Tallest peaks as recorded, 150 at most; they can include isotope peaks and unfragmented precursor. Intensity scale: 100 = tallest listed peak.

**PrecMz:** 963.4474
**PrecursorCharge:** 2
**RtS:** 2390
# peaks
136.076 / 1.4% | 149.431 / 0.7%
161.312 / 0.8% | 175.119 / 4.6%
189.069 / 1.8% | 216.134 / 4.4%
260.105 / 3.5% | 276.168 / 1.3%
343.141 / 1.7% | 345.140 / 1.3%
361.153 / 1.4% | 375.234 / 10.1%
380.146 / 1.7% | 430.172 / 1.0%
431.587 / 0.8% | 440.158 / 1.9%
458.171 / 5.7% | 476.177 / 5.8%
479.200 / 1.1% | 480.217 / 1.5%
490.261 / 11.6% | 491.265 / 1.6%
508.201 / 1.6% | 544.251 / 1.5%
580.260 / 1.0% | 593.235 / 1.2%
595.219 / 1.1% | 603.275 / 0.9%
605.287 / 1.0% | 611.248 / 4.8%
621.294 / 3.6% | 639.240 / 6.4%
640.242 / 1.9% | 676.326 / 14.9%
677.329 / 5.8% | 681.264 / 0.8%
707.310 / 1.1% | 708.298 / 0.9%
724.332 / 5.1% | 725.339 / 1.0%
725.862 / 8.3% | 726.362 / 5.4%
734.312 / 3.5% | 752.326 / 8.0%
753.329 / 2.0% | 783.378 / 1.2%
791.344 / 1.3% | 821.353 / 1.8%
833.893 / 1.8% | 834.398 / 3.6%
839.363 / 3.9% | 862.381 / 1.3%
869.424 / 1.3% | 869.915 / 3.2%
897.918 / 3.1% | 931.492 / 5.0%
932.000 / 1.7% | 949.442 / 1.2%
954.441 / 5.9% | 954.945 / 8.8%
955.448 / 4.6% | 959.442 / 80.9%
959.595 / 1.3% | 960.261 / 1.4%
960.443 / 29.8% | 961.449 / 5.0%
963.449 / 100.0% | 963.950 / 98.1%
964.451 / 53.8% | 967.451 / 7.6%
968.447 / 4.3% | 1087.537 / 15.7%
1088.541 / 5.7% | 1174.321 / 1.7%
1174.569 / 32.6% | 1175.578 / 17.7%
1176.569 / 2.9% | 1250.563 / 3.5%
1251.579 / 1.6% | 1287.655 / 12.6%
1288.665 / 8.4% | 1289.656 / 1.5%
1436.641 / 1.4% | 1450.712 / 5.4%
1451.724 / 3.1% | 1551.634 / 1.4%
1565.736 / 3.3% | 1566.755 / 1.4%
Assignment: MGATDYLSKPADADDVTR
ID confidence: 0.99
Other contenders: none found
Formula: C80H128N22O31S; Calculated monoisotopic mass: 1924.8837 Da; Error: -1.8 ppm; Share of listed intensity explained: 94%; Backbone bonds with an ion: 17 of 17; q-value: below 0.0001; From protein: Photosynthetic apparatus regulatory protein RegA (Pden_2781, A1B5S1); Residues: 103-120; Precursor neutral mass: 1924.880 Da; Residues whose order the peaks leave open: none
Labelled peaks:
precursor^2 963.449
precursor^2+i 963.950
y9 959.442
precursor^2+2i 964.451
y11 1174.569
y9+i 960.443
y11+i 1175.578
y10 1087.537
y6 676.326
y12 1287.655
y4 490.261
y3 375.234
precursor-17^2 954.945
y12+i 1288.665
y13^2 725.862
b7 752.326
b9 967.451
b6 639.240
precursor-18^2 954.441
y6+i 677.329
b5 476.177
b5-18 458.171
y10+i 1088.541
y13 1450.712
y13^2+i 726.362
a7 724.332
y9+2i 961.449
a6 611.248
precursor-17^2+i 955.448
y1 175.119
internal SK 216.134
b9+i 968.447
b8 839.363
y15^2+i 834.398
b12 1250.563
b7-18 734.312
b3 260.105
y14 1565.736
y17^2 897.918
y13+i 1451.724
b7+i 753.329
b6+i 640.242
b8-18 821.353
y15^2 833.893
b2 189.069
b4-18 343.141
internal TDY 380.146
y4+i 491.265
y9^2 480.217
b4 361.153
b15 1551.634
Y immonium 136.076
b14 1436.641
y7 791.344
y16^2 869.424
y2 276.168
internal GATD 345.140
y8 862.381
b9-18 949.442
y14^2 783.378
a7+i 725.339
y5 605.287

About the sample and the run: Material from Paracoccus denitrificans SD1 was analysed. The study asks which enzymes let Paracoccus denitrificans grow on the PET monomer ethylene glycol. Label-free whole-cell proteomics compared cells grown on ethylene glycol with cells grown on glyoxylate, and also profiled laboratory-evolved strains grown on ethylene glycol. Sample conditions: material: cells. Enzymatic digestion was performed using trypsin. The instrument in this experiment was Orbitrap Exploris 480; ions were fragmented by HCD.